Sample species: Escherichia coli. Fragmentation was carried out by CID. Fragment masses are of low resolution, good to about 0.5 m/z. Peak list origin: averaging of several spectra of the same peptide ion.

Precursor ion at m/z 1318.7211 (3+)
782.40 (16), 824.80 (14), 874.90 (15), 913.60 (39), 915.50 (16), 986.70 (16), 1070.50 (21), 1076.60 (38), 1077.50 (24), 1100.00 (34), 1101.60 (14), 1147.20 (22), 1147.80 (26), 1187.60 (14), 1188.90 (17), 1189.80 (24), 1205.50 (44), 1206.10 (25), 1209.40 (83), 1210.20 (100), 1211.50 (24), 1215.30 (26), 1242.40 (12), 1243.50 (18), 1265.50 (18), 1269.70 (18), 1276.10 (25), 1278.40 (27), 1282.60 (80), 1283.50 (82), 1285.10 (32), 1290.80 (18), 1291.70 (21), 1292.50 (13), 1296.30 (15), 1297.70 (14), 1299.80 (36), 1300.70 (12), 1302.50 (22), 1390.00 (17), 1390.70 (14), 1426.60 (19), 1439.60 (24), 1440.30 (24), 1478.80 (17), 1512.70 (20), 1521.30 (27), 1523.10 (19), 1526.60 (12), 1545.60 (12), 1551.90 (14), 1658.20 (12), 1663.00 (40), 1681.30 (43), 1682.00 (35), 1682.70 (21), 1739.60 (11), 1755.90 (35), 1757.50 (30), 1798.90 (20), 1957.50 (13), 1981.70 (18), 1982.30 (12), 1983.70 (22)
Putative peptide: LNTPPAPHGEGELIVHPITPQPIGVVTIYPGISADVVR
Confidence: 90%
Molecular formula: C181H289N47O52
Calculated mass: 3953.1415 Da
Cleavages seen: 11 of 37
Protein match: L-asparaginase 1 (ansA, P0A962)
Position in protein: 190-227
Protein's organism: Escherichia coli
Order not shown by the fragments: L1-T3, P4-A6, P7-V15, P17-Q21, P22-I23, G24-V25, P30-R38
Peak identities:
- 913.60: y(9)
- 1076.60: y(10)
- 1189.80: y(11)
- 1290.80: y(12)
- 1390.00: y(13)
- 1755.90: y(17)
- 1215.30: y(23)^2
- 1681.30: y(32)^2
- 1209.40: y(35)^3
- 1663.00: b(16)
- 1100.00: b(21)^2
- 1205.50: b(23)^2
- 1283.50: b(25)^2
- 1521.30: b(29)^2
- 1526.60: y(29)-H2O^2
- 1077.50: y(10) iso1